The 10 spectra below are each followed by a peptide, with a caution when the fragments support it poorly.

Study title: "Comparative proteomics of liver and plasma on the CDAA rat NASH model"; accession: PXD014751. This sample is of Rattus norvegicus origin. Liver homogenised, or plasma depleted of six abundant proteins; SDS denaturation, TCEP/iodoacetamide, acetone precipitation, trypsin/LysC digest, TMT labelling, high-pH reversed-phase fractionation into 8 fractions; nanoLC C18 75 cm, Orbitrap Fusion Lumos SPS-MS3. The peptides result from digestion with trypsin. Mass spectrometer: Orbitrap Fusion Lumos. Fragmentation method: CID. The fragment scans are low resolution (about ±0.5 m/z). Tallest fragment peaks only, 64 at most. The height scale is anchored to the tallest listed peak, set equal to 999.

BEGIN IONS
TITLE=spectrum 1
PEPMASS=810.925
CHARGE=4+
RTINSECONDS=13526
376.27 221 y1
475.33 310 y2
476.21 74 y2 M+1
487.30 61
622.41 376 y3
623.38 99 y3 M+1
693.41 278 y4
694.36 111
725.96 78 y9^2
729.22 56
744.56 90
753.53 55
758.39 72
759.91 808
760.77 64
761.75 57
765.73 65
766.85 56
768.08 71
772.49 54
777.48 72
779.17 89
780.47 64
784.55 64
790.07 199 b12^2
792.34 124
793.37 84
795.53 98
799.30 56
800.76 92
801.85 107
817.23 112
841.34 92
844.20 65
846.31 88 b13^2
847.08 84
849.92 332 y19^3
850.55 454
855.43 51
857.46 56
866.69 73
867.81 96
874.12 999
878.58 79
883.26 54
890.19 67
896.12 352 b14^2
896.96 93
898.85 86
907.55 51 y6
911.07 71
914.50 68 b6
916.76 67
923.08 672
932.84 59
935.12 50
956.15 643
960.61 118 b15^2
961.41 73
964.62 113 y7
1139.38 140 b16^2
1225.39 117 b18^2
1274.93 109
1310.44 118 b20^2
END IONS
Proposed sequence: [+229.1629]-EGYN[+0.9840]GYTGAFQC[+57.0215]LVEK[+229.1629]GDVAFVK[+229.1629] (90%)
Elemental formula: C139[13C]12H229N30[15N]3O43S
Calculated mass: 3239.6781 Da
Explained intensity: 32%
Observed mass: 3239.671 Da
Residues whose order the peaks leave open: E1-N4, G5-Y6, T7-C12

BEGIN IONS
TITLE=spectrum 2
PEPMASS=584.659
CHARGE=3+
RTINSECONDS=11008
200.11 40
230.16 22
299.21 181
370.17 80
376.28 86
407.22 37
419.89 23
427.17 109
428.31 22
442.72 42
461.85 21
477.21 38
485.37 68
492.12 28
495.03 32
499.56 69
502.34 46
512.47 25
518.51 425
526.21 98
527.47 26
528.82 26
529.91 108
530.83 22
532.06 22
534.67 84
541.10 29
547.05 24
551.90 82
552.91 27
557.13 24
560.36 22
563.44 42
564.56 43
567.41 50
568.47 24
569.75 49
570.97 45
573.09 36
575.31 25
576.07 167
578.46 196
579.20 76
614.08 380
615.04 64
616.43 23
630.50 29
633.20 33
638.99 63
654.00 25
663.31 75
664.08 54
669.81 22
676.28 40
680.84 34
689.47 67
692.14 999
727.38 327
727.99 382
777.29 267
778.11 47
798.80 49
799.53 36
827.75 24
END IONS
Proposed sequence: none found
Observed mass: 1750.955 Da

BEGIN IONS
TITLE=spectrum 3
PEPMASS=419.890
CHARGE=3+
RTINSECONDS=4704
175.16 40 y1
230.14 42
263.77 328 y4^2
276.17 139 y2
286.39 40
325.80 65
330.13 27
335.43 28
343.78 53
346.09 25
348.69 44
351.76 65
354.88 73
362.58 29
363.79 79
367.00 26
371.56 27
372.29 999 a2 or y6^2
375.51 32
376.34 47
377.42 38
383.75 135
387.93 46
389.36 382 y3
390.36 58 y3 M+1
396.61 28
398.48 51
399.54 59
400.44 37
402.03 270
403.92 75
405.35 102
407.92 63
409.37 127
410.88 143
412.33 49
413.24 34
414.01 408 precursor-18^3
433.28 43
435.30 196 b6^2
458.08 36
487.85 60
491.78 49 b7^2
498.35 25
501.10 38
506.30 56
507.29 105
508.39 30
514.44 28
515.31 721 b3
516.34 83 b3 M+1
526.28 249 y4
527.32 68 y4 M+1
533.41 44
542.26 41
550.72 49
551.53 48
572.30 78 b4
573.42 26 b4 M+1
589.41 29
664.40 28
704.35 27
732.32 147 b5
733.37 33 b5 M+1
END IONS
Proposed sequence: [+229.1629]-IGDGC[+57.0215]HLTR (99%)
Elemental formula: C49[13C]4H89N16[15N]O16S
Calculated mass: 1256.6498 Da
Explained intensity: 60%
Species: Rattus norvegicus
Observed mass: 1256.648 Da
Cleavage: one end was not made by the enzyme
Residues whose order the peaks leave open: I1-D3

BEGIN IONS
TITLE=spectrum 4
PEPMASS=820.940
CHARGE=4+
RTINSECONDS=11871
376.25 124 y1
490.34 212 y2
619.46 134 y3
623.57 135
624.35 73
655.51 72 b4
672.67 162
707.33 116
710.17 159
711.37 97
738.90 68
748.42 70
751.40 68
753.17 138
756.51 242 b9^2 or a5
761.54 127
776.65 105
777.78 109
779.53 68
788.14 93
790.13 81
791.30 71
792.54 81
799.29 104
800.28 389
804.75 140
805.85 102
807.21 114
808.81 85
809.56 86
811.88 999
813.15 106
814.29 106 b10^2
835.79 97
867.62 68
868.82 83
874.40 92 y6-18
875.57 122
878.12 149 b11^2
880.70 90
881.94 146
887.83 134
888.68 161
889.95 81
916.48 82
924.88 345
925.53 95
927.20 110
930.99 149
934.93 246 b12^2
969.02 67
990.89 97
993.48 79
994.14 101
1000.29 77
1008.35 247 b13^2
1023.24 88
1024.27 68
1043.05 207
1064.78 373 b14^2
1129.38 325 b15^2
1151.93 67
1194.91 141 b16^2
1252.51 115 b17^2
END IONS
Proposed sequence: [+229.1629]-LNVVEQEK[+229.1629]IDQLM[+15.9949]IEMDGTENK[+229.1629] picked at isotope +1 (95%); or [+229.1629]-LNVVEQEK[+229.1629]IDQLMIEM[+15.9949]DGTENK[+229.1629] picked at isotope +1 (5%)
Elemental formula: C132[13C]12H242N31[15N]3O47S2
Calculated mass: 3278.7347 Da
Explained intensity: 28%
Observed mass: 3279.731 Da (M+1 peak)
Residues whose order the peaks leave open: L1-V4, E5-D10, G18-T19

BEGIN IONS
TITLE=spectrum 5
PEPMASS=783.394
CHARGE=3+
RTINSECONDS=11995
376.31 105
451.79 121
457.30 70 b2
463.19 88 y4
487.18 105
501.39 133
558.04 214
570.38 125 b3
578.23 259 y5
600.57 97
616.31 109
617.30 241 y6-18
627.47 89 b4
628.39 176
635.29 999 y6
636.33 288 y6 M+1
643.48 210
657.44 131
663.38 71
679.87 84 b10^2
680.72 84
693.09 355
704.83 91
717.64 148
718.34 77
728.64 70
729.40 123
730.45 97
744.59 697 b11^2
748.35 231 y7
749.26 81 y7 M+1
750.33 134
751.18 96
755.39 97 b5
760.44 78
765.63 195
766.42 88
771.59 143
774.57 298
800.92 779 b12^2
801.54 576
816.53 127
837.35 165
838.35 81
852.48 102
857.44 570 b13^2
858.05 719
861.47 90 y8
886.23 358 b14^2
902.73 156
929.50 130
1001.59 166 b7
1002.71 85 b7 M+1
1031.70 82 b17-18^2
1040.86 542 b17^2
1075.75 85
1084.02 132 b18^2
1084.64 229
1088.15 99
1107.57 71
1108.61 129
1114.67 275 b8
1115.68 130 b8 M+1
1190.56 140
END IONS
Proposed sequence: [+229.1629]-QVLGQM[+15.9949]VIDEELLGDGHSY (99%)
Elemental formula: C99[13C]4H163N24[15N]O35S
Calculated mass: 2347.1569 Da
Explained intensity: 51%
Species: Rattus norvegicus
Observed mass: 2347.160 Da
Cleavage: one end was not made by the enzyme
Residues whose order the peaks leave open: Q1-V2, M6-V7, D9-E10, G16-H17

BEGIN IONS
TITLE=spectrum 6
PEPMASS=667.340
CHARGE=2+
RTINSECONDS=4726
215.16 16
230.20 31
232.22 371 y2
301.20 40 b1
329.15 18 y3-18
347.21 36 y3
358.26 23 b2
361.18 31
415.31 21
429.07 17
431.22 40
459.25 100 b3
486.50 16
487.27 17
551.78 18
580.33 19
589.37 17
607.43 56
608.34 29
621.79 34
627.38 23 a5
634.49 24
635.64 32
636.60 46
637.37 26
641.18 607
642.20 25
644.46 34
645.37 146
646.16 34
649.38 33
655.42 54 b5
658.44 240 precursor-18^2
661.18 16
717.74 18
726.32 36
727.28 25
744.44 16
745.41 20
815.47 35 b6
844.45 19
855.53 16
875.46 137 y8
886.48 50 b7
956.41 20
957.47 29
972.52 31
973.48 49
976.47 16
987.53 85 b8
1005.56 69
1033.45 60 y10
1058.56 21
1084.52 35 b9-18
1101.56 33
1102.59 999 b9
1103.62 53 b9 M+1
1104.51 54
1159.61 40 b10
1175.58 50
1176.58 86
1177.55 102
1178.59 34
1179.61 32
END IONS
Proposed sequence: [+229.1629]-AGTPVC[+57.0215]ATN[+0.9840]GR (99%)
Elemental formula: C51[13C]4H93N16[15N]O19S
Calculated mass: 1332.6659 Da
Explained intensity: 53%
Species: Rattus norvegicus
Observed mass: 1332.665 Da
Residues whose order the peaks leave open: P4-V5

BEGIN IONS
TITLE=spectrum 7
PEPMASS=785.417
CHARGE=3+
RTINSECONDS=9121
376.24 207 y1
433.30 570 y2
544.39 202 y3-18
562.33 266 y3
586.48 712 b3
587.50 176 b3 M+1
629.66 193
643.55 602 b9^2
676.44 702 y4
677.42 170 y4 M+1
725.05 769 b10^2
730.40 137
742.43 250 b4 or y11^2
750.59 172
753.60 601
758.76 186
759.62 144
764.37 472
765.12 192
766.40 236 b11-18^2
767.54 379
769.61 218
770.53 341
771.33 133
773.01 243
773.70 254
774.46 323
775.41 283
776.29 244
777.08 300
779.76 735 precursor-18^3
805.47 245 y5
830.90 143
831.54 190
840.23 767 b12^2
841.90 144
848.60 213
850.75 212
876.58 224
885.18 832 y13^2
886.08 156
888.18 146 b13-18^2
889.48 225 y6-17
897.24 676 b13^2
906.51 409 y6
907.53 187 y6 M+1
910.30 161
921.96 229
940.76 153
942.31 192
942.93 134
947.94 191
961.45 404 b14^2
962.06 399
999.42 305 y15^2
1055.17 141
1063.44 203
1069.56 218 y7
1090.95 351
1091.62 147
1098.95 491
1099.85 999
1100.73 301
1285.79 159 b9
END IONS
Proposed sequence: [+229.1629]-QLDREMLGLYTENEGK[+229.1629] (99%)
Elemental formula: C96[13C]8H170N24[15N]2O33S
Calculated mass: 2353.2353 Da
Explained intensity: 50%
Species: Rattus norvegicus
Observed mass: 2353.229 Da
Cleavage: one end was not made by the enzyme
Residues whose order the peaks leave open: L2-D3, R4-L9

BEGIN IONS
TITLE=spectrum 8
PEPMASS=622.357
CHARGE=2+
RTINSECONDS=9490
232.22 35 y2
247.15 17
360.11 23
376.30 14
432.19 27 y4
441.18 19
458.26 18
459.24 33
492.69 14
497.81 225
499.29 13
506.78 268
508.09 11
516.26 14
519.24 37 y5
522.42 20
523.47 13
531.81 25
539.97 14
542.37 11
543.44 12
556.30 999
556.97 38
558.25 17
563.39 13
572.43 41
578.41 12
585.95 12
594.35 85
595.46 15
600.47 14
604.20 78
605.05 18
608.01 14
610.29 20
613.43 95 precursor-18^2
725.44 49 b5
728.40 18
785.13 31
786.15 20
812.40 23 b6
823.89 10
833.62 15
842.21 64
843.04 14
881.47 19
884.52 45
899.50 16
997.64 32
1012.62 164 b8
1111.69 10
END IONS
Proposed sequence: [+229.1629]-VEPAVSSIVN (90%)
Elemental formula: C52[13C]4H95N12[15N]O18
Calculated mass: 1242.7023 Da
Explained intensity: 15%
Observed mass: 1242.699 Da
Cleavage: one end was not made by the enzyme
Residues whose order the peaks leave open: V1-V5, S7-I8, V9-N10

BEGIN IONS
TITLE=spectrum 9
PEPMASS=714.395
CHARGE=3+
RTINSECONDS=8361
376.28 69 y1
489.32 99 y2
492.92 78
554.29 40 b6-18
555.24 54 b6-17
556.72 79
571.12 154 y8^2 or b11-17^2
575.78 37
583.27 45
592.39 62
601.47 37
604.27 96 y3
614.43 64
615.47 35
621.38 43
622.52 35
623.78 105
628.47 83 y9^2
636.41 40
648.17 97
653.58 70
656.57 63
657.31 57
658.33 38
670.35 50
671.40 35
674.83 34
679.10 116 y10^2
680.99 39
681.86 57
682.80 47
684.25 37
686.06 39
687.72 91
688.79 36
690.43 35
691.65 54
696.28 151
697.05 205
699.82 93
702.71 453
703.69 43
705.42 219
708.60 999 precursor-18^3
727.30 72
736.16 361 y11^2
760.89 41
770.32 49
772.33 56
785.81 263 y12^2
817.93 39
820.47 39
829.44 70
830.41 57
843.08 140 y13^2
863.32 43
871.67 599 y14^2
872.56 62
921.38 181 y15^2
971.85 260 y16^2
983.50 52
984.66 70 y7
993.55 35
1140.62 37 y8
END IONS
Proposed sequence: QATVGDVNTDRPGLLDLK[+229.1629] (99%)
Elemental formula: C89[13C]4H158N25[15N]O31
Calculated mass: 2140.1691 Da
Explained intensity: 52%
Observed mass: 2140.163 Da
Residues whose order the peaks leave open: Q1-A2, P12-L15

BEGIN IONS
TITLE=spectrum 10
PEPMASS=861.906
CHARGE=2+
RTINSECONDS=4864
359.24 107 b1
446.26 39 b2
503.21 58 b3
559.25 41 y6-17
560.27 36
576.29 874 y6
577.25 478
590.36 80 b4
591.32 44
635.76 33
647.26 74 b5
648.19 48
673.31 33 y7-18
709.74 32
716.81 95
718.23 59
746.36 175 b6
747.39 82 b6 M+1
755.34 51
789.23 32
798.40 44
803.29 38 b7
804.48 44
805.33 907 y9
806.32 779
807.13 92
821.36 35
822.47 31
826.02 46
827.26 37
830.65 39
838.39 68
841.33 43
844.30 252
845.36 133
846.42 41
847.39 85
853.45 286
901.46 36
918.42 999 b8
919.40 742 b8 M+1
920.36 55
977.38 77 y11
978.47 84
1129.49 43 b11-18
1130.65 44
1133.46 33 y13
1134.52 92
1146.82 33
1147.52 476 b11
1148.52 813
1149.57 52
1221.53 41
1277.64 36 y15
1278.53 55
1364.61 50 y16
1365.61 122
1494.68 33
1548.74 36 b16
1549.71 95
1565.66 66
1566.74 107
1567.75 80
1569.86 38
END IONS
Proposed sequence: [+229.1629]-ESGSGVGDGGDSGSGLR (99%)
Elemental formula: C64[13C]4H112N21[15N]O30
Calculated mass: 1721.8019 Da
Explained intensity: 51%
Species: Rattus norvegicus
Observed mass: 1721.797 Da
Cleavage: one end was not made by the enzyme
Residues whose order the peaks leave open: G9-D11, S12-L16